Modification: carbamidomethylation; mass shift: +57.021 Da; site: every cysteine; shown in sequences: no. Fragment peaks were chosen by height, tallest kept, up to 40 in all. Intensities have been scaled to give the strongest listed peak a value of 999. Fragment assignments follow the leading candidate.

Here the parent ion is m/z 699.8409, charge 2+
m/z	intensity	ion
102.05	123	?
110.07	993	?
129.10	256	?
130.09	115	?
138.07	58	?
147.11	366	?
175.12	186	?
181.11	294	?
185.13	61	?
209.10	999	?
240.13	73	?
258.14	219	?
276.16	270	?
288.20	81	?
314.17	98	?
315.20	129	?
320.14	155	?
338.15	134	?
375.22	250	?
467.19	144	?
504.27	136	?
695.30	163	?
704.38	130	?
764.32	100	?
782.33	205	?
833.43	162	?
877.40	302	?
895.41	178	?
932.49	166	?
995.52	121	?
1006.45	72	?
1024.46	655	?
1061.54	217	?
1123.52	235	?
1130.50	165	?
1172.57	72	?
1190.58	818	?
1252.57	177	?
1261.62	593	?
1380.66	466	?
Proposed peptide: unknown
Precursor neutral mass: 1397.667 Da

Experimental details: Taxon: Nicotiana benthamiana. Conditions of this sample: material: leaf nuclear fractions and isolated Cajal bodies; extract: fluorescence-activated sorted nuclei and particles, crosslink reversed; method: label-free, Orbitrap Exploris 480, top20 HCD; pooled peak list. Proteolytic enzyme: trypsin. These are deconvoluted peaks, so an ion of higher charge, the precursor included, can appear at its 1+ m/z.